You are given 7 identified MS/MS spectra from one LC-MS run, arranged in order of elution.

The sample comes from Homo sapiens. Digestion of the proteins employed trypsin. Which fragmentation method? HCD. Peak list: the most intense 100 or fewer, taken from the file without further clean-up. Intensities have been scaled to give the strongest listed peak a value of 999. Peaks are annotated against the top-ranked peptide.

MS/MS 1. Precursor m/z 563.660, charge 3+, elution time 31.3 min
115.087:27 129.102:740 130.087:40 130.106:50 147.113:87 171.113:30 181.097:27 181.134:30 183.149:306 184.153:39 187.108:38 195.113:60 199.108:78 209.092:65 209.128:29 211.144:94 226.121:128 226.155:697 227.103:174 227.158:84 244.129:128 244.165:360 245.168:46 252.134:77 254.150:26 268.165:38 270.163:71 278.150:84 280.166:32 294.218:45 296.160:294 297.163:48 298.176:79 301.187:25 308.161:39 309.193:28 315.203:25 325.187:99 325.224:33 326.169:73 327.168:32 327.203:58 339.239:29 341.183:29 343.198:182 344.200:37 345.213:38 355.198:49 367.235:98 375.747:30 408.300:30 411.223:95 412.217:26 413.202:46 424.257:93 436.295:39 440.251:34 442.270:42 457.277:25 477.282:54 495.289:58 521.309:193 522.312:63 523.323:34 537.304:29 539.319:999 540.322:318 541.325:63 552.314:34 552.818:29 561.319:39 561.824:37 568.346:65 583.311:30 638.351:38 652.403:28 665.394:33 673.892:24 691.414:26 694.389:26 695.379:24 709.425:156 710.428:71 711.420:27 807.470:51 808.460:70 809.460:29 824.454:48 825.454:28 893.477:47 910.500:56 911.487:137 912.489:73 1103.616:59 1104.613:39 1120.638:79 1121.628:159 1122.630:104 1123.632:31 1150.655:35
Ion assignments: y1 +K at 147.113; y2 +P at 244.165; y3 +T at 345.213; y4 +P at 442.270; y5 +P at 539.319; y5++ at 270.163; y6 +L at 652.403; y7 +G at 709.425; y8 +N[Deamidated] at 824.454; y9 +S at 911.487; y11 +PI at 1121.628; y11++ at 561.319; y13++ +PK at 673.892; b2 +KD at 244.129; b3 +V at 343.198; b4 +P at 440.251; b5 +K at 568.346; b6 +P at 665.394; b11 at 1150.655; y1-H2O at 129.102; y1-NH3 at 130.087; y2-H2O at 226.155; y3-H2O at 327.203; y4-H2O at 424.257; y5-H2O at 521.309; y7-H2O at 691.414; y9-H2O at 893.477; y11-H2O at 1103.616; y11-H2O++ at 552.314; b2-H2O at 226.121; b2-NH3 at 227.103; b3-H2O at 325.187; b3-NH3 at 326.169; a3 at 315.203; internal GL at 171.113; internal PT-H2O at 181.097; internal PI-CO at 183.149; internal PP at 195.113; internal PT at 199.108; internal PI at 211.144; internal GLP at 268.165; internal PPT-H2O at 278.150; internal PIS-H2O at 280.166; internal PPT at 296.160; internal PIS at 298.176; internal VPK at 325.224; internal KPI at 339.239; internal PISN[Deamidated] at 413.202; internal PKPI at 436.295; internal PKPIS at 523.323; internal PISN[Deamidated]GL at 583.311; internal PKPISN[Deamidated] at 638.351; y1-H2O M+1 at 130.106; internal PI-CO M+1 at 184.153; y2-H2O M+1 at 227.158; y2 M+1 at 245.168; internal PPT M+1 at 297.163; b3 M+1 at 344.200; y5-H2O M+1 at 522.312; y5 M+1 at 540.322; y5 M+2 at 541.325; y11-H2O++ M+1 at 552.818; y11++ M+1 at 561.824; y7 M+1 at 710.428; y8 M+1 at 825.454; y9 M+1 at 912.489; y11-H2O M+1 at 1104.613; y11 M+1 at 1122.630; y11 M+2 at 1123.632
Assignment: KDVPKPISN[Deamidated]GLPPTPK, 0.99
Calculated mass: 1687.9509 Da
From protein: Mitogen-activated protein kinase kinase kinase kinase 3 (MAP4K3, Q8IVH8)
Order not fixed by the main ion series: K1-D2

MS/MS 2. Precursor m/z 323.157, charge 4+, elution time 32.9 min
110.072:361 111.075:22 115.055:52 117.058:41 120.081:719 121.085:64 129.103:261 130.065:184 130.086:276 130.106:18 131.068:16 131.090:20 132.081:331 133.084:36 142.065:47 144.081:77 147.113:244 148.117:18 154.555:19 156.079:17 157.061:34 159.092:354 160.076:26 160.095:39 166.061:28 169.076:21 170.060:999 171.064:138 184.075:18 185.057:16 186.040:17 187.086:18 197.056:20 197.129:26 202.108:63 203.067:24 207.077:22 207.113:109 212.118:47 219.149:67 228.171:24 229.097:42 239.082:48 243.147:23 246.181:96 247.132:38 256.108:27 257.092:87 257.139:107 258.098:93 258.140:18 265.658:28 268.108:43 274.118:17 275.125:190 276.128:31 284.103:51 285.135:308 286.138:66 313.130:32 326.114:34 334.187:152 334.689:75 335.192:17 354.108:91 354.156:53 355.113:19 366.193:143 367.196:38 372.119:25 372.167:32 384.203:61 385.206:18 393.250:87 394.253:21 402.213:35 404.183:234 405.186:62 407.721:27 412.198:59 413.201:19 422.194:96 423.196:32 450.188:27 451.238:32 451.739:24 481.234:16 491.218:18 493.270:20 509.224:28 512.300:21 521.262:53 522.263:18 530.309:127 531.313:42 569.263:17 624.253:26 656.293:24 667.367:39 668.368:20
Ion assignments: y1 +K at 147.113; y2 +V at 246.181; y3 +F at 393.250; y3++ at 197.129; y4 +H at 530.309; y4++ at 265.658; y5 +H at 667.367; y5++ at 334.187; y6++ +F at 407.721; y7++ +S at 451.238; b2 +WS at 274.118; y1-H2O at 129.103; y1-NH3 at 130.086; y2-H2O at 228.171; y4-H2O at 512.300; b2-H2O at 256.108; b3-NH3 at 372.119; internal SFH-H2O at 354.156; internal SFH at 372.167; internal HFV at 384.203; internal FHH at 422.194; internal SFHH at 509.224; internal HHFV at 521.262; internal FHHF at 569.263; immonium H at 110.072; immonium F at 120.081; immonium W at 159.092; immonium H M+1 at 111.075; immonium F M+1 at 121.085; y1-H2O M+1 at 130.106; y1-NH3 M+1 at 131.090; y1 M+1 at 148.117; immonium W M+1 at 160.095; y5++ M+1 at 334.689; y5++ M+2 at 335.192; internal HFV M+1 at 385.206; y3 M+1 at 394.253; internal FHH M+1 at 423.196; y7++ M+1 at 451.739; internal HHFV M+1 at 522.263; y4 M+1 at 531.313; y5 M+1 at 668.368
Assignment: WSN[Deamidated]SFHHFVK, 0.99
Calculated mass: 1288.5989 Da
From protein: Mitogen-activated protein kinase kinase kinase kinase 3 (MAP4K3, Q8IVH8)
Order not fixed by the main ion series: W1-S2

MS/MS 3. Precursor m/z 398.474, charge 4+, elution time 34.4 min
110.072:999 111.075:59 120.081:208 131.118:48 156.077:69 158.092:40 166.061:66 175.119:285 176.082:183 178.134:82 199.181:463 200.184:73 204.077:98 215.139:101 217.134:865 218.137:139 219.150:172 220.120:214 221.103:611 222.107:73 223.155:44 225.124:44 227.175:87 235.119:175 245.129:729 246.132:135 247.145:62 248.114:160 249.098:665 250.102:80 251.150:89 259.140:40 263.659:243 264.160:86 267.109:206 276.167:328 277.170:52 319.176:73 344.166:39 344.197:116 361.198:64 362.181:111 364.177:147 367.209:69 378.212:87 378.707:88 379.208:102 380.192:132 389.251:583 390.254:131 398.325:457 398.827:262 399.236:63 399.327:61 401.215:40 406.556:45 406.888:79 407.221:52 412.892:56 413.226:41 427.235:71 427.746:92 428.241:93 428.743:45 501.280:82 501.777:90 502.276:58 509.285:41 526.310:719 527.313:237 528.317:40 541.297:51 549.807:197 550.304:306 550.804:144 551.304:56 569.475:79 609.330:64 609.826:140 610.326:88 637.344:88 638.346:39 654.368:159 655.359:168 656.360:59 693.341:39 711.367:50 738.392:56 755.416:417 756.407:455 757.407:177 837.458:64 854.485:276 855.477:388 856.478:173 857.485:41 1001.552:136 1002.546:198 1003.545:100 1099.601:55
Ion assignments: y1 +R at 175.119; y2 +T at 276.167; y3 +L at 389.251; y4 +H at 526.310; y4++ at 263.659; y5 +Q at 654.368; y6 +T at 755.416; y6++ at 378.212; y7 +V at 854.485; y7++ at 427.746; y8 +F at 1001.552; y8++ at 501.280; y9++ +P at 549.807; b2 +LL at 227.175; b4++ +Q[Deamidated]H at 247.145; y1-NH3 at 158.092; y2-NH3 at 259.140; y4-NH3 at 509.285; y5-NH3 at 637.344; y5-NH3++ at 319.176; y6-NH3 at 738.392; y7-NH3 at 837.458; y9-NH3++ at 541.297; y10-H2O++ at 609.330; y10-NH3++ at 609.826; a2 at 199.181; internal LT at 215.139; internal PF-CO at 217.134; internal HL-CO at 223.155; internal HP at 235.119; internal PF at 245.129; internal HL at 251.150; internal Q[Deamidated]H at 267.109; internal PFV at 344.197; internal QHL at 379.208; internal LQ[Deamidated]H at 380.192; immonium H at 110.072; immonium F at 120.081; immonium H M+1 at 111.075; a2 M+1 at 200.184; internal PF-CO M+1 at 218.137; internal PF M+1 at 246.132; y4++ M+1 at 264.160; y2 M+1 at 277.170; y3 M+1 at 390.254; y4 M+1 at 527.313; y4 M+2 at 528.317; y10-NH3++ M+1 at 610.326; y5-NH3 M+1 at 638.346
Assignment: LLQ[Deamidated]HPFVTQHLTR, 0.99
Calculated mass: 1589.8678 Da
From protein: Mitogen-activated protein kinase kinase kinase kinase 3 (MAP4K3, Q8IVH8)
Order not fixed by the main ion series: Q3-H4

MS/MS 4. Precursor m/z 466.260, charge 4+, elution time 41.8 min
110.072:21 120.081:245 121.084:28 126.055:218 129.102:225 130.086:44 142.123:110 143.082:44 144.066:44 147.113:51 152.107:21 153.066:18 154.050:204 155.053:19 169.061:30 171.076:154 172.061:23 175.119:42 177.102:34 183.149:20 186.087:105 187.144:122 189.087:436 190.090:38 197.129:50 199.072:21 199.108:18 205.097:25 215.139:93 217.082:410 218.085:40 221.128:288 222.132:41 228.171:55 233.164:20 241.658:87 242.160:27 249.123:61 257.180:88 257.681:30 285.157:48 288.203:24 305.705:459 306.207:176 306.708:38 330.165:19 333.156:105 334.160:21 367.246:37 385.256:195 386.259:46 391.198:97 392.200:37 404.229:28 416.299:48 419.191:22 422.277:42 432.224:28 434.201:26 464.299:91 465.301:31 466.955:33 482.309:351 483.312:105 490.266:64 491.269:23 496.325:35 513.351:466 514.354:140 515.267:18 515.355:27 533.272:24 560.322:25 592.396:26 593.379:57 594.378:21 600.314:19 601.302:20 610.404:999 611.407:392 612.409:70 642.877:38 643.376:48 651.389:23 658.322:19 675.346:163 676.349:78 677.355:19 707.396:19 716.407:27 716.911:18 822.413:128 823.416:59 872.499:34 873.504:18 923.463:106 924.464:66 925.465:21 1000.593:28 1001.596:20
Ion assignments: y1 +K at 147.113; y3 +LR at 416.299; y4 +P at 513.351; y4++ at 257.180; y5 +P at 610.404; y5++ at 305.705; y7 +FD at 872.499; y8 +K at 1000.593; y11++ +GQV at 642.877; y12++ +F at 716.407; b2 +SE at 217.082; b3 +I at 330.165; b12++ at 675.346; y1-H2O at 129.102; y1-NH3 at 130.086; y4-NH3 at 496.325; y5-NH3 at 593.379; b2-H2O at 199.072; a2 at 189.087; internal FG-CO at 177.102; internal GQ at 186.087; internal IT-CO at 187.144; internal IT-H2O at 197.129; internal FG at 205.097; internal IT at 215.139; internal TF-CO at 221.128; internal VK at 228.171; internal TF at 249.123; internal GQV at 285.157; internal FGQ at 333.156; internal PLR at 367.246; internal KFD at 391.198; internal FGQV at 432.224; internal TFGQ at 434.201; internal PPLR at 464.299; internal VKFD at 490.266; immonium F at 120.081; immonium F M+1 at 121.084; a2 M+1 at 190.090; b2 M+1 at 218.085; internal TF-CO M+1 at 222.132; y4++ M+1 at 257.681; y5++ M+1 at 306.207; y5++ M+2 at 306.708; internal FGQ M+1 at 334.160; internal KFD M+1 at 392.200; internal PPLR M+1 at 465.301; internal VKFD M+1 at 491.269; y4 M+1 at 514.354; y4 M+2 at 515.355; y5-NH3 M+1 at 594.378; y5 M+1 at 611.407; y5 M+2 at 612.409; y11++ M+1 at 643.376; y12++ M+1 at 716.911; y7 M+1 at 873.504; y8 M+1 at 1001.596
Assignment: SEITFGQVKFDPPLRK, 0.99
Calculated mass: 1861.0098 Da
From protein: Mitogen-activated protein kinase kinase kinase kinase 3 (MAP4K3, Q8IVH8)
Order not fixed by the main ion series: S1-E2, G6-V8, F10-D11, L14-R15

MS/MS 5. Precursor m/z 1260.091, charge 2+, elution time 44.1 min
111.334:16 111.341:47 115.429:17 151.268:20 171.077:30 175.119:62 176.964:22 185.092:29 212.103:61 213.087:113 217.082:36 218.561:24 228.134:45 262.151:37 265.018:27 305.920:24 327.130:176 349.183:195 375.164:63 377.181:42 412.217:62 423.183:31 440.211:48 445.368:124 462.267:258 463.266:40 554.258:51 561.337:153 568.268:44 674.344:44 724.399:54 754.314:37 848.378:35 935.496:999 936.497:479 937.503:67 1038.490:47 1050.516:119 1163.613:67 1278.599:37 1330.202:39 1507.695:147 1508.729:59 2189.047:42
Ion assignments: y1 +R at 175.119; y2 +S at 262.151; y3 +S at 349.183; y4 +L at 462.267; y5 +V at 561.337; y6 +Y at 724.399; y8 +PN at 935.496; y9 +D at 1050.516; y10 +L at 1163.613; y14 at 1507.695; b2 +TD at 217.082; internal PD-CO at 185.092; internal NP at 212.103; internal PD at 213.087; internal LN at 228.134; internal NPD at 327.130; internal PNY at 375.164; internal NYV at 377.181; internal DLNP at 440.211; internal PDNLQ at 568.268; y8 M+1 at 936.497; y8 M+2 at 937.503
Assignment: TDLNPDNLQGGDDLDPNYVLSSR with an M+1 precursor, 0.90
Calculated mass: 2517.1619 Da
From protein: Creatine kinase B-type (CKB, P12277)
Order not fixed by the main ion series: T1-D2, L3-Q9, G10-D13, P16-N17

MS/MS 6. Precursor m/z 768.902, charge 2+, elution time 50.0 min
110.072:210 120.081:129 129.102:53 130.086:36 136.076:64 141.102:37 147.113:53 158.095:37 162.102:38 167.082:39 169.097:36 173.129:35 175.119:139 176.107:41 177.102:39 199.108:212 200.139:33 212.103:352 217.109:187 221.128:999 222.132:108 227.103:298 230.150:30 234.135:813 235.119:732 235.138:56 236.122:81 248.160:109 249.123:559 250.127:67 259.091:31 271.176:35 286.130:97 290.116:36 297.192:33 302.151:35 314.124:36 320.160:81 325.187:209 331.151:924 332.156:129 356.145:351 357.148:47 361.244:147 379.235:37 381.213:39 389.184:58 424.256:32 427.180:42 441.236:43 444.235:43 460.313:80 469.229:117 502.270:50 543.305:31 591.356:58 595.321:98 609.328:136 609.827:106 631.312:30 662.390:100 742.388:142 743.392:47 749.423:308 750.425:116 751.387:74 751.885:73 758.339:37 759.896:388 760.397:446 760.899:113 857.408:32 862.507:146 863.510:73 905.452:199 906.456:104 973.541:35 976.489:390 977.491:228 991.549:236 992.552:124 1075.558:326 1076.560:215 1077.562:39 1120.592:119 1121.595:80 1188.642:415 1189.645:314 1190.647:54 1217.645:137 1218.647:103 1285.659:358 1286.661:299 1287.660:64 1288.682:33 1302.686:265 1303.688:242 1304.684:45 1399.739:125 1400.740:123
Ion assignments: y1 +R at 175.119; y5 at 595.321; y6 +F at 742.388; y7 +Y at 905.452; y8 +A at 976.489; y9 +V at 1075.558; y10 +I at 1188.642; y11 +N at 1302.686; y12 +P at 1399.739; b2 +HP at 235.119; y1-NH3 at 158.095; y2-NH3 at 271.176; y11-NH3 at 1285.659; b2-H2O at 217.109; b3-H2O at 331.151; b4-H2O at 444.235; b5-H2O at 543.305; parent-H2O++ at 759.896; internal PN at 212.103; internal PNI at 325.187; internal PNIV at 424.256; immonium H at 110.072; immonium F at 120.081; immonium Y at 136.076; b2 M+1 at 236.122; b3-H2O M+1 at 332.156; y6 M+1 at 743.392; parent-H2O++ M+1 at 760.397; parent-H2O++ M+2 at 760.899; y7 M+1 at 906.456; y8 M+1 at 977.491; y9 M+1 at 1076.560; y9 M+2 at 1077.562; y10 M+1 at 1189.645; y10 M+2 at 1190.647; y11-NH3 M+1 at 1286.661; y11-NH3 M+2 at 1287.660; y11 M+1 at 1303.688; y11 M+2 at 1304.684; y12 M+1 at 1400.740
Assignment: HPNIVAYFGSYLR, 0.99
Calculated mass: 1535.7885 Da
From protein: Mitogen-activated protein kinase kinase kinase kinase 3 (MAP4K3, Q8IVH8)
Order not fixed by the main ion series: G9-L12
Apparently also in the isolation window: TFAPEEISAMVLTK/2 at m/z 768.90, with y1 at 147.113; y2 at 248.160; b2 at 249.123; b3 at 320.160; y3 at 361.244; y4 at 460.313; y5 at 591.356; y6 at 662.390; y7 at 749.423; y8 at 862.507; y9 at 991.549; y10 at 1120.592; y11 at 1217.645; y12 at 1288.682

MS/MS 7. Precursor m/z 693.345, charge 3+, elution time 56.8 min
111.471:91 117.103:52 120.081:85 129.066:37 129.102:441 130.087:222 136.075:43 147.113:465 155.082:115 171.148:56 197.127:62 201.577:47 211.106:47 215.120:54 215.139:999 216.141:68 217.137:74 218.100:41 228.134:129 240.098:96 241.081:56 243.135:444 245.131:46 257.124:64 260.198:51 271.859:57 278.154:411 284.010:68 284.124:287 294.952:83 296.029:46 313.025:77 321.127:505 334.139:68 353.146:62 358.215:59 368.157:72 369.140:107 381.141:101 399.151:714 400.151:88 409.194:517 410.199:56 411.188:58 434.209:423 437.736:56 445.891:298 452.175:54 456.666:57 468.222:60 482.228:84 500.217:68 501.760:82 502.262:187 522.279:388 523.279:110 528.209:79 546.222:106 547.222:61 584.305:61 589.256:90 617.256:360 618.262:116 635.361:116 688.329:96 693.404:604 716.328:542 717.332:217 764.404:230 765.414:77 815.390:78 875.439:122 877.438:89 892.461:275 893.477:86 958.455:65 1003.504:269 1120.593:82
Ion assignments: y1 +K at 147.113; y2 +M at 278.154; y3 +M at 409.194; y4 +I at 522.279; y5 +I at 635.361; y6 +E at 764.404; y7 +Q at 892.461; b2 +LE at 243.135; b9 at 958.455; y1-H2O at 129.102; y1-NH3 at 130.087; y7-NH3 at 875.439; y7-H2O++ at 437.736; y8-H2O at 1003.504; a2 at 215.139; internal PG at 155.082; internal IM-CO at 217.137; internal IM at 245.131; internal EPG at 284.124; internal DFA at 334.139; internal IIM at 358.215; internal PGED at 399.151; internal PGEDF at 546.222; internal PGEDFA at 617.256; immonium F at 120.081; a2 M+1 at 216.141; internal PGED M+1 at 400.151; y3 M+1 at 410.199; y4 M+1 at 523.279; internal PGEDF M+1 at 547.222; internal PGEDFA M+1 at 618.262; y6 M+1 at 765.414
Assignment: LEPGEDFAVVQ[Deamidated]QEIIMMK, 0.98
Calculated mass: 2077.0112 Da
From protein: Mitogen-activated protein kinase kinase kinase kinase 3 (MAP4K3, Q8IVH8)
Order not fixed by the main ion series: L1-E2, P3-V9, V10-Q11